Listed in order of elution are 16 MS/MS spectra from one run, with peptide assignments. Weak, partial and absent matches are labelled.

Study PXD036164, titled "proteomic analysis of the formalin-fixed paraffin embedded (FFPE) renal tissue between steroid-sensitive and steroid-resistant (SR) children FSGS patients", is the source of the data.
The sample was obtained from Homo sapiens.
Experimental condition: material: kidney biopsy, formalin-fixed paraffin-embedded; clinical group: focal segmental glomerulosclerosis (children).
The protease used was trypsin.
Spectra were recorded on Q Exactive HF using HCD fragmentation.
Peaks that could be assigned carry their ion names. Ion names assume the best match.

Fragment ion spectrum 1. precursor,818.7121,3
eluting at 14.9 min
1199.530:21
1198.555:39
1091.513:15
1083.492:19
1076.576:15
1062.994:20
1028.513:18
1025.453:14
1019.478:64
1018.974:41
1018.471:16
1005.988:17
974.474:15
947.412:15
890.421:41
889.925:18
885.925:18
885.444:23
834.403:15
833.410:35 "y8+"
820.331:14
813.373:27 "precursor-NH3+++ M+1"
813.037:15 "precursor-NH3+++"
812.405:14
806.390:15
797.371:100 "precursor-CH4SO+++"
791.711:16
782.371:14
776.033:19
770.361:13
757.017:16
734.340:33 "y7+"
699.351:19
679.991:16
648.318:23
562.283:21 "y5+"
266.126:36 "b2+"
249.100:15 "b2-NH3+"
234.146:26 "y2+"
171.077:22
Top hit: HQGVM[+15.9949]VGMGQK[+14.0157]DC[+57.0215]YVGDEAQSK (0.20); else HQGVMVGM[+15.9949]GQK[+14.0157]DC[+57.0215]YVGDEAQSK (0.10); else HQGVM[+15.9949]VGMGQKD[+14.0157]C[+57.0215]YVGDEAQSK (0.05); else something else (0.65)
These differ only in where the modification sits.
Measured neutral mass: 2453.114 Da

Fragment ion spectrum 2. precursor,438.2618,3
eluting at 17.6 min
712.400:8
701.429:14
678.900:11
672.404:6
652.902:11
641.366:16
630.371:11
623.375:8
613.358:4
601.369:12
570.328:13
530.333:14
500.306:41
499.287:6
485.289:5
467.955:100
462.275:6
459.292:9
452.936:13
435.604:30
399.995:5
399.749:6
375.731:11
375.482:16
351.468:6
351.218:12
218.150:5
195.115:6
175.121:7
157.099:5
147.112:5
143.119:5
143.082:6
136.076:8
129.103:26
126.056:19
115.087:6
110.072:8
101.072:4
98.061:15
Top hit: no peptide assigned
Measured neutral mass: 1311.764 Da

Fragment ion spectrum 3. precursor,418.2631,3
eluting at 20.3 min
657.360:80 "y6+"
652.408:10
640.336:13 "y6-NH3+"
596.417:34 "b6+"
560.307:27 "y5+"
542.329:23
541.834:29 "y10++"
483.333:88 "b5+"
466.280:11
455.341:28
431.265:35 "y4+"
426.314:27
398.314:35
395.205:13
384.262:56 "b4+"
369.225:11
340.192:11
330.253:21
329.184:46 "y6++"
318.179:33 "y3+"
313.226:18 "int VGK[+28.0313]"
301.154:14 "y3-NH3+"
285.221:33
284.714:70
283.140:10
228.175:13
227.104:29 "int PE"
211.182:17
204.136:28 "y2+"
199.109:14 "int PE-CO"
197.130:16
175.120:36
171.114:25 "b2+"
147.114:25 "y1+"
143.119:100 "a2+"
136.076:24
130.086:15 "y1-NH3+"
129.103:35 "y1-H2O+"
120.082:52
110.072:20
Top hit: AVGK[+28.0313]VIPELNGK (0.85); else something else (0.15)
Backbone bonds with an ion: 9 of 11; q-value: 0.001; Protein match: Glyceraldehyde-3-phosphate dehydrogenase (GAPDH, P04406); Position in protein: 216-227; Measured neutral mass: 1251.767 Da

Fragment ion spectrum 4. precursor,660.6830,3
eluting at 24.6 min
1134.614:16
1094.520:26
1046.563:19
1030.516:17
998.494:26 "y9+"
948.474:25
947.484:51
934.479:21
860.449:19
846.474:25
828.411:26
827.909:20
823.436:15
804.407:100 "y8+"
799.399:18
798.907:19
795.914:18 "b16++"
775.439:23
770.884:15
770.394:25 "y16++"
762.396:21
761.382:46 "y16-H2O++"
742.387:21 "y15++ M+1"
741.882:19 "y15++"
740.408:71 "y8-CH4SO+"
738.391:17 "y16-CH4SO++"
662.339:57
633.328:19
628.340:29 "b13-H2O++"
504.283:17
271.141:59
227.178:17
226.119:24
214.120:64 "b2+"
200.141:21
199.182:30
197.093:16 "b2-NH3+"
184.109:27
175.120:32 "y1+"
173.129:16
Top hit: VNINGGAVSLGH[+57.0215]PIGM[+15.9949]SGAR (0.20); else [+57.0215]-VNINGGAVSLGHPIGM[+15.9949]SGAR (0.10); else something else (0.70)
These differ only in where the modification sits.
Measured neutral mass: 1979.027 Da

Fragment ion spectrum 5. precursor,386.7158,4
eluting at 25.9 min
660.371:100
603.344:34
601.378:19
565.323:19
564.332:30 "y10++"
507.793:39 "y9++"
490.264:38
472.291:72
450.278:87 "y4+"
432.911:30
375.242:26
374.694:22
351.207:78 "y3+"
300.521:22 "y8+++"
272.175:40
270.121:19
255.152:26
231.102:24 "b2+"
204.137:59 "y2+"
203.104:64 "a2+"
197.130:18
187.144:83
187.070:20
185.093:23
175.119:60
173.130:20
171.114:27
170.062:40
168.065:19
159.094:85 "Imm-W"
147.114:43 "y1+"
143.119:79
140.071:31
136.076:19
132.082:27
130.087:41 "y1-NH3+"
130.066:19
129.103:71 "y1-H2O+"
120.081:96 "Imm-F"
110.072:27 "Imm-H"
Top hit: TEWLDGK[+28.0313]HVVFGK (0.80); else something else (0.20)
Measured neutral mass: 1542.834 Da

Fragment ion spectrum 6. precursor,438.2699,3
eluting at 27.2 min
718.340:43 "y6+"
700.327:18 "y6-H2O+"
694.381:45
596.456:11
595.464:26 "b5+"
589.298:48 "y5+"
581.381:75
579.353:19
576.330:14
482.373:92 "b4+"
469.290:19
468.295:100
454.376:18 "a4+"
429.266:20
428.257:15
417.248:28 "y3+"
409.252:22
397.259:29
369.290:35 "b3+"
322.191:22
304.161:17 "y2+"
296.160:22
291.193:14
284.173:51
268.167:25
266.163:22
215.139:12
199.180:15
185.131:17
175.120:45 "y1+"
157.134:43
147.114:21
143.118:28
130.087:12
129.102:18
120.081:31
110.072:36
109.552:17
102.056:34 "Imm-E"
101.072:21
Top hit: K[+28.0313]LVIIEGDLER (0.90)
Backbone bonds with an ion: 7 of 10; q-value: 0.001; Protein match: Tropomyosin alpha-3 chain (TPM3, P06753); Position in protein: 169-179; Measured neutral mass: 1311.788 Da

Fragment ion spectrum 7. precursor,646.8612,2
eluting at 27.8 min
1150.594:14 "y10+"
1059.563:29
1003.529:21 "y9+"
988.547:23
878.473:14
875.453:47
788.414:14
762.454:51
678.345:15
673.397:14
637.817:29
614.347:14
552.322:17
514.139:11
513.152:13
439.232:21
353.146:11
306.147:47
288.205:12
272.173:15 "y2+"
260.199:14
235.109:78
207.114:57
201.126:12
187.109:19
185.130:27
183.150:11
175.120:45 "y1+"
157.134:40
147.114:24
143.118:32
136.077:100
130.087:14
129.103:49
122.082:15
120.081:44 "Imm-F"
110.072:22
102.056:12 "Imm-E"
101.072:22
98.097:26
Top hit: K[+14.0157]FAEAFEAIPR (0.40); else something else (0.60)
Measured neutral mass: 1291.708 Da

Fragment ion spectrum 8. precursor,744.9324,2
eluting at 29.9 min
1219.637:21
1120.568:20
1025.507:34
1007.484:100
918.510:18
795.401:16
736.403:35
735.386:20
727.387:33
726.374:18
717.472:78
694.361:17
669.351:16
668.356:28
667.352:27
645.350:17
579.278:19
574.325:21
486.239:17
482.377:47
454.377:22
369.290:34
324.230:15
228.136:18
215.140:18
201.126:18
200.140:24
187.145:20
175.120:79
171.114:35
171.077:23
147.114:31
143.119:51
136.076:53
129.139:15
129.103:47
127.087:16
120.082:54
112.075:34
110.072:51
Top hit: no reliable match
Measured neutral mass: 1487.850 Da

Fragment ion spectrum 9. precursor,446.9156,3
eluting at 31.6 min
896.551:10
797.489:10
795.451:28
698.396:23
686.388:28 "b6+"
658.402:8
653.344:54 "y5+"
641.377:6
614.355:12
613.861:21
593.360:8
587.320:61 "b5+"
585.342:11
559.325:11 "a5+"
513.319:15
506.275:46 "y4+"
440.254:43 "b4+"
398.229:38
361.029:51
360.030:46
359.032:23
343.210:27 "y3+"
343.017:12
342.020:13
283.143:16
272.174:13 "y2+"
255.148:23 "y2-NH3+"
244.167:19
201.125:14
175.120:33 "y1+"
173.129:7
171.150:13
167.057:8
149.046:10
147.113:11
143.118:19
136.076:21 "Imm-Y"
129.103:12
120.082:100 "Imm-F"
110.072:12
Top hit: K[+28.0313]APDFVFYAPR (0.65); else something else (0.35)
Measured neutral mass: 1337.725 Da

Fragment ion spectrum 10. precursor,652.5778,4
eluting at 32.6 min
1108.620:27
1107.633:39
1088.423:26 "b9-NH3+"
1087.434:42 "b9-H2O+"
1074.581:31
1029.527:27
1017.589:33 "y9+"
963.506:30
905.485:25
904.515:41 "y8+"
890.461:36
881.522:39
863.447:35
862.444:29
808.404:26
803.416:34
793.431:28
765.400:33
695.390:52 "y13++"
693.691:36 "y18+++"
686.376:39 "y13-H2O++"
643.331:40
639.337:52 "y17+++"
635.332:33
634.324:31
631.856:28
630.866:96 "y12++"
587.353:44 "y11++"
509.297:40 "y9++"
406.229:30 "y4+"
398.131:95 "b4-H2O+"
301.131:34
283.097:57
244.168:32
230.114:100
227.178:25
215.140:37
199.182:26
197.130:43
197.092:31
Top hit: EGNDLYHEM[+15.9949]IESGVINLK[+28.0313]DATSK (0.35); else something else (0.65)
Measured neutral mass: 2606.282 Da

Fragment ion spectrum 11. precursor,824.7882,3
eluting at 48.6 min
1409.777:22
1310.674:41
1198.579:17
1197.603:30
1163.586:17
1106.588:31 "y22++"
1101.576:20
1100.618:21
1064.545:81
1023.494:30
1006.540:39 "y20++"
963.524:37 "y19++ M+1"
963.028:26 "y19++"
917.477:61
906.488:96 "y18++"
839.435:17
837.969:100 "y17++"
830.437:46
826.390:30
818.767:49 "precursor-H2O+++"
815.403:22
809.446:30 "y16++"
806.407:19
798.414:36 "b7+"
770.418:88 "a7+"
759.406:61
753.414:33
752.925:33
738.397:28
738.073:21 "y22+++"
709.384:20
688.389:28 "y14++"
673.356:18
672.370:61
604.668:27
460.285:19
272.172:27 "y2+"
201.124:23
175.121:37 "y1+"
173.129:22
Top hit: YPSLSLHGIEGAFSGSGAK[+28.0313]TVIPR (0.30); else something else (0.70)
Measured neutral mass: 2471.343 Da

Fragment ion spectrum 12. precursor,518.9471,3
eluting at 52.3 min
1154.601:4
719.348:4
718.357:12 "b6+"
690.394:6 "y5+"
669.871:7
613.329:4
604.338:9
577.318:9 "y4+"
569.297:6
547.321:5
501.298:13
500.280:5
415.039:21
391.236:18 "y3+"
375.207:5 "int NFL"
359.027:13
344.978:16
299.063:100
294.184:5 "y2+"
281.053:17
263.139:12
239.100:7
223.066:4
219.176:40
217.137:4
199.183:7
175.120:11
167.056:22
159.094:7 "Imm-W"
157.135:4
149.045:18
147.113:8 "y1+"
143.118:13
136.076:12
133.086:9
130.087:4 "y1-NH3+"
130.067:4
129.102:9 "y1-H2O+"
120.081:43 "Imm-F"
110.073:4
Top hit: FK[+14.0157]EANNFLWPFK (0.60); else FKE[+14.0157]ANNFLWPFK (0.20); else something else (0.20)
These differ only in where the modification sits.
Protein match: Large ribosomal subunit protein uL30 (RPL7, P18124); Position in protein: 201-212; Measured neutral mass: 1553.819 Da

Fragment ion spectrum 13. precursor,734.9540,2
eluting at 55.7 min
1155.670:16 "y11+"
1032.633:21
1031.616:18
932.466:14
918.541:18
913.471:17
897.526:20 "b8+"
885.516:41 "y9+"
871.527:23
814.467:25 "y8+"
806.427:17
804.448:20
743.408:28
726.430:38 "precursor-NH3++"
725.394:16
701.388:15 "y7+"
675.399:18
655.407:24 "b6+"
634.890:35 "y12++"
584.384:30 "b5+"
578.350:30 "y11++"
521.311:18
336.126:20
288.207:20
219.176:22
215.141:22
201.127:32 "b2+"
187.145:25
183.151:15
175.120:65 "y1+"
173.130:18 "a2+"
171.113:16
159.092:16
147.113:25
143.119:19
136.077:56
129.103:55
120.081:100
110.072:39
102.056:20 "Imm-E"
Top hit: SLLNK[+28.0313]AIEAALAAR (0.85); else something else (0.15)
Backbone bonds with an ion: 7 of 13; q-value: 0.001; Protein match: Delta-1-pyrroline-5-carboxylate dehydrogenase, mitochondrial (ALDH4A1, P30038); Position in protein: 100-113; Measured neutral mass: 1467.893 Da

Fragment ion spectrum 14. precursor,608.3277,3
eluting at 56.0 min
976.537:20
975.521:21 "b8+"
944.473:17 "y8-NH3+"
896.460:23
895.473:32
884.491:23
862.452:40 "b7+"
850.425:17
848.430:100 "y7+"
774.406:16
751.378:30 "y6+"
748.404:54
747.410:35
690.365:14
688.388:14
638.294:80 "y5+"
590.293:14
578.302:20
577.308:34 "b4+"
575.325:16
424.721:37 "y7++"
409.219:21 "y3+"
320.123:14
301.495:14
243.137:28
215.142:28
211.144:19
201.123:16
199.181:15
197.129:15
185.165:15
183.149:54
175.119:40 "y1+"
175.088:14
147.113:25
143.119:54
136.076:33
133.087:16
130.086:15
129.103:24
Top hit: TWK[+14.0157]FVEGLPINDFSR (0.35); else something else (0.65)
Measured neutral mass: 1821.961 Da

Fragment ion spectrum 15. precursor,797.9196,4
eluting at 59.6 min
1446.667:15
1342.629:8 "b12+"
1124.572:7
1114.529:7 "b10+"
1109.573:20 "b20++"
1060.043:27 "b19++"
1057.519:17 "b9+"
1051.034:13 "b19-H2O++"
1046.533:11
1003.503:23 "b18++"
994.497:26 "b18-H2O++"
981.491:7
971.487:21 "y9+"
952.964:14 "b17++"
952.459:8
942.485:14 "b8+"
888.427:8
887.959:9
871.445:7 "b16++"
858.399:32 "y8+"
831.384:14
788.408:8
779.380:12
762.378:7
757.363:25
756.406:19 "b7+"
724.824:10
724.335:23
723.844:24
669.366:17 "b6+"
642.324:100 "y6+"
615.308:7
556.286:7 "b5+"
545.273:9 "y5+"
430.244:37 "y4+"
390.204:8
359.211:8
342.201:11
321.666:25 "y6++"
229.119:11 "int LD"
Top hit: NRPTSISWDGLDSGK[+14.0157]LYTLVLTDPDAPSR (0.75); else NRPTSISWDGLD[+14.0157]SGKLYTLVLTDPDAPSR (0.05); else something else (0.20)
These differ only in where the modification sits.
Protein match: Phosphatidylethanolamine-binding protein 1 (PEBP1, P30086); Position in protein: 48-76; Measured neutral mass: 3187.649 Da

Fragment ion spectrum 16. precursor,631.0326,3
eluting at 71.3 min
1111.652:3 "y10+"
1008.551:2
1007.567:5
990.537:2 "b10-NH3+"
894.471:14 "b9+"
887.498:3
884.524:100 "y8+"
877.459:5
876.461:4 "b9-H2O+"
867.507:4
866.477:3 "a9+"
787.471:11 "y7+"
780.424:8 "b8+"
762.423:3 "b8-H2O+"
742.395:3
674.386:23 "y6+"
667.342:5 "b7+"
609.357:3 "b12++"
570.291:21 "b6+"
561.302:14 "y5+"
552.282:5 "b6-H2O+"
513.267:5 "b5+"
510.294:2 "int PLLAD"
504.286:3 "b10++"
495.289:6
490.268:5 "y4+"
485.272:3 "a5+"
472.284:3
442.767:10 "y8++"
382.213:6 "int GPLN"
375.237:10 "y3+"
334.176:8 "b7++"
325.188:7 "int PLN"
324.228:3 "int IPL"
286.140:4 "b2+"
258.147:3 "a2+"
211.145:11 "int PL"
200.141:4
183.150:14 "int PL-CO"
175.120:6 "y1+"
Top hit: [+27.9949]-KEGGLGPLNIPLLADVTR (0.80); else something else (0.20)
Measured neutral mass: 1890.076 Da